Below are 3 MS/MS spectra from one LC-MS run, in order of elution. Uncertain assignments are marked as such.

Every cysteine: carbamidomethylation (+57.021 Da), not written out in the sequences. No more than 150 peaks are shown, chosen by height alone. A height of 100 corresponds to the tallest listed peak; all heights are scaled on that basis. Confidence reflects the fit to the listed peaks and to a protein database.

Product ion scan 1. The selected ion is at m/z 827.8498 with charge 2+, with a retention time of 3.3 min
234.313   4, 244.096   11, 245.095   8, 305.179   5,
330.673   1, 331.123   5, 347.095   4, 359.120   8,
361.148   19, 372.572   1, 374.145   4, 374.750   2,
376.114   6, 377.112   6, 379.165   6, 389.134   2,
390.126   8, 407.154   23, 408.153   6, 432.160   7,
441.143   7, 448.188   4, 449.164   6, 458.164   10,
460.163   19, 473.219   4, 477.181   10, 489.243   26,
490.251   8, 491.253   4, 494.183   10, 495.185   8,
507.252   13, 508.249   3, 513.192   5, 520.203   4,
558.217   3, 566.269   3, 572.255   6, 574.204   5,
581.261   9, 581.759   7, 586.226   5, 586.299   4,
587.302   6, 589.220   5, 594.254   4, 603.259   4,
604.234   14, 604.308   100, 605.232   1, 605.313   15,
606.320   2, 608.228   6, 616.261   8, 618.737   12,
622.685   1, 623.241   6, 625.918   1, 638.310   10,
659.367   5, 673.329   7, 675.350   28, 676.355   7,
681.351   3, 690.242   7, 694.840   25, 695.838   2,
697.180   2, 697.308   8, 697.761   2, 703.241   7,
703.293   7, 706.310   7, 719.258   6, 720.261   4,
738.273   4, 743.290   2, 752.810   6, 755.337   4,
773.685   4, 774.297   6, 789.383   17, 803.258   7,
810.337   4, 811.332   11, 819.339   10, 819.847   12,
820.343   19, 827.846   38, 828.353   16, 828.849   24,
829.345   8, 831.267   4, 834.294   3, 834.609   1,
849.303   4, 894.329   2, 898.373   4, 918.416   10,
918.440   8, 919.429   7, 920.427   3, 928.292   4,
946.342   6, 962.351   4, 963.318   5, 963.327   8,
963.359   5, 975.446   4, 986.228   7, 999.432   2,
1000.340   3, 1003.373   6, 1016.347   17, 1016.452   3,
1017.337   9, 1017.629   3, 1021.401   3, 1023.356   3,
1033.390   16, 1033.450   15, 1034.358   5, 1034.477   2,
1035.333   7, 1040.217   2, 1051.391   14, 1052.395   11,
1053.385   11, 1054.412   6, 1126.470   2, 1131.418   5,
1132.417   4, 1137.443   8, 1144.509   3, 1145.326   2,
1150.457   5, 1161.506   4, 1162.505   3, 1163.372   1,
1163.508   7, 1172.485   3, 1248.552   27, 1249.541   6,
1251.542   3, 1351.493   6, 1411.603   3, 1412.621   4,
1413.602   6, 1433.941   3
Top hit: ENYSQDENAPW[Oxidation]ASK
Confidence: 75%
Runners-up: none of these 25%
What each peak is:
y5: 604.31
parent 2+: 827.85
y6: 675.35
y11: 1248.55
y4-H2O: 489.24
parent 2+ 2nd isotope: 828.85
b3: 407.15
parent-NH3 2+ 2nd isotope: 820.34
internal-SQDE: 460.16
internal-W[Oxidation]AS: 361.15
y7: 789.38
parent 2+ isotope: 828.35
b9-H2O: 1033.39
y5 isotope: 605.31
y9: 1033.45
b5-H2O: 604.23
b9: 1051.39
y4: 507.25
parent-NH3 2+ isotope: 819.85
b2: 244.10
b9 isotope: 1052.40
b4: 494.18
parent-NH3 2+: 819.34
y10 2+: 581.26
internal-DEN: 359.12
parent 2+ 3rd isotope: 829.35
y8: 918.44
b8-NH3: 963.33
y4-H2O isotope: 490.25
b3-NH3: 390.13
y12-H2O 2+: 697.31
y11-NH3 2+: 616.26
y6 isotope: 676.36
y12 2+: 706.31
y10 2+ isotope: 581.76
b6-H2O: 719.26
y10-H2O 2+: 572.26
a3: 379.17
b9-NH3: 1034.36
y3: 305.18
internal-SQD: 331.12
b10-NH3: 1131.42
b6-H2O isotope: 720.26
y4-H2O 2nd isotope: 491.25
b8-H2O: 962.35
b10-NH3 isotope: 1132.42
b7-NH3: 849.30
y5-H2O: 586.30
y10: 1161.51
y12: 1411.60
y10 isotope: 1162.51
y5 2nd isotope: 606.32

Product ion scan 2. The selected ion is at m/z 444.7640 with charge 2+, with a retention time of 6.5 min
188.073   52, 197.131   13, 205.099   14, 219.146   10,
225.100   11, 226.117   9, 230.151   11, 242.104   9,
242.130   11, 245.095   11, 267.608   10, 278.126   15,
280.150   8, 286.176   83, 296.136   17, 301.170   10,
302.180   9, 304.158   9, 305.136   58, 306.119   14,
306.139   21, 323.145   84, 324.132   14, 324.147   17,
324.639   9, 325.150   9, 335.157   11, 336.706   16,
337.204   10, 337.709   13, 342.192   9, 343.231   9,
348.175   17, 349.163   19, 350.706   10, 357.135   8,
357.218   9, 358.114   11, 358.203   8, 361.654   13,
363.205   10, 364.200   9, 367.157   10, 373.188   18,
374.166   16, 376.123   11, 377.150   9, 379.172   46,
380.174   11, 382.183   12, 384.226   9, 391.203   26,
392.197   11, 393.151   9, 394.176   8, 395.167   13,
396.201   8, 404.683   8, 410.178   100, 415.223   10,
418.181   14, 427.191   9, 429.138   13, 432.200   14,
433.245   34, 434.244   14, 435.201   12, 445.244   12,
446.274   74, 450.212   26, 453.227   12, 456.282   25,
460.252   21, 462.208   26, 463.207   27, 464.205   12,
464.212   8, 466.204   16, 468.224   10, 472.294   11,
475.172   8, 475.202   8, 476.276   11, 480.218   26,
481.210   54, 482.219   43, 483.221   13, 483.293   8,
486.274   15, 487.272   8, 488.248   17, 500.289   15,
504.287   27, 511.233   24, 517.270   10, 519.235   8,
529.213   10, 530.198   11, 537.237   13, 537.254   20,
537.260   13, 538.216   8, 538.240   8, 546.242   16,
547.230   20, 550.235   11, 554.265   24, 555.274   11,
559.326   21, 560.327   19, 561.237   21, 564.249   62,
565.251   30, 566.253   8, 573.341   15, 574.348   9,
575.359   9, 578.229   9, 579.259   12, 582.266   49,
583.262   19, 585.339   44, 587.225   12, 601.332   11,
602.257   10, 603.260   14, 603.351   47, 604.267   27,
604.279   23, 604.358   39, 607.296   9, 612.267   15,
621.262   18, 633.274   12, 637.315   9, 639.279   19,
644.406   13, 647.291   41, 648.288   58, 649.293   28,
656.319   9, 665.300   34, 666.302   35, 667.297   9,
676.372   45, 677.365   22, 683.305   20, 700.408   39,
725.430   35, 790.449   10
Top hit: VIDKFPVA
Confidence: 30%
Runners-up: none of these 70%
What each peak is:
y3: 286.18
b5: 603.35
y6: 676.37
b5-H2O: 585.34
b6: 700.41
y4: 433.25
b4: 456.28
y4 isotope: 434.24
b6 2+: 350.71
a5: 575.36
b6-NH3 2+: 342.19
b5 2+: 302.18

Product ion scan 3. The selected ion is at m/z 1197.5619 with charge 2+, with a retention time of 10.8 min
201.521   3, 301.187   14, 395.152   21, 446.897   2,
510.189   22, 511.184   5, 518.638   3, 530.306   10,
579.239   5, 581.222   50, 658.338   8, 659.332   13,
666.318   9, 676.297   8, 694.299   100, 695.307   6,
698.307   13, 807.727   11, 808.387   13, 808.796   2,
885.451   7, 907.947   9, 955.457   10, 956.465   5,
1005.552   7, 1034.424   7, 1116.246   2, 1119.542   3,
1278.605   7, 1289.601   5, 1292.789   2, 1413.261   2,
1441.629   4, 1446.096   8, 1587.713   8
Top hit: [Glu->pyro-Glu]-EADPDALLFYNDYNIEDLGPK
Confidence: 40%
Runners-up: none of these 60%
What each peak is:
b7: 694.30
b6: 581.22
b5: 510.19
b4: 395.15
y3: 301.19
y6: 658.34
b7-H2O: 676.30
y13: 1587.71
y8: 885.45
b7 isotope: 695.31

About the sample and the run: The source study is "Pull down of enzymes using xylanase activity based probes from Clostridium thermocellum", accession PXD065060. Sample species: Acetivibrio thermocellus DSM 2360. Sample details: strain: DSM 2360; material: secretome; medium: MTC medium with cellobiose. The protease used was trypsin. Spectra were acquired on timsTOF HT.